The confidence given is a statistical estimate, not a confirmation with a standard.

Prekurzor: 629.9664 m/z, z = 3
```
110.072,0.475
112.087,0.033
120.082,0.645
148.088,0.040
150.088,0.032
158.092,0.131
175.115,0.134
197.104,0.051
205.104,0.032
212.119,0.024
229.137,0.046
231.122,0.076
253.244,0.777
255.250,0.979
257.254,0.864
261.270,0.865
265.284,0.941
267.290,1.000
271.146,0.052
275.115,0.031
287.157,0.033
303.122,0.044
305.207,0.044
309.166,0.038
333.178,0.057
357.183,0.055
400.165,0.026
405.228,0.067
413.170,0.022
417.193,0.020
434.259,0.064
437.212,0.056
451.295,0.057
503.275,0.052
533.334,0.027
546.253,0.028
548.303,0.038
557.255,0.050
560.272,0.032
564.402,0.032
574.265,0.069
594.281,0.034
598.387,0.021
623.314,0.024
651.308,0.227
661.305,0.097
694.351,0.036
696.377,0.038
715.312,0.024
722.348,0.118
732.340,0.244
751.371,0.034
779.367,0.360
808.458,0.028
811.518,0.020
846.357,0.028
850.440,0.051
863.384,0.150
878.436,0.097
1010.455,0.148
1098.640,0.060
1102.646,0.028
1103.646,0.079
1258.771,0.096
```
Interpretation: (tmtpro)-EC(cam)GAGVFMASHFDR (0.99)
PTMs: a TMTpro tag on the N-terminus and carbamidomethylation on C2 | Formula: C75[13C]7H123N21[15N]2O24S2 | Theoretical neutral mass: 1886.8728 Da | Error: +2.4 ppm | Intensity explained: 32% | Bond coverage: 11 of 13
Peaks accounted for:
* 110.07 = immonium H
* 112.09 = immonium R-NH3
* 120.08 = immonium F
* 158.09 = y1-NH3
* 434.26 = b1
* 437.21 = y3
* 546.25 = y9-H2O++
* 557.26 = y4-NH3
* 574.27 = y4
* 594.28 = b2
* 623.31 = a3
* 651.31 = b3
* 661.31 = y5
* 694.35 = a4
* 715.31 = y6-NH3
* 722.35 = b4
* 732.34 = y6
* 751.37 = a5
* 779.37 = b5
* 846.36 = y7-NH3
* 850.44 = a6
* 863.38 = y7
* 878.44 = b6
* 1010.46 = y8

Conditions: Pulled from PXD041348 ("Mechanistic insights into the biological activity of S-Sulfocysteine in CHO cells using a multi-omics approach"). Biological source: Cricetulus griseus. Sample details: run type: fraction series; strain: CHO-K1 GS; material: cells; extract: tryptic peptides, high pH reversed-phase fraction; fraction: fraction 3. Proteins were cut into peptides with trypsin. The peptides were measured on timsTOF Pro.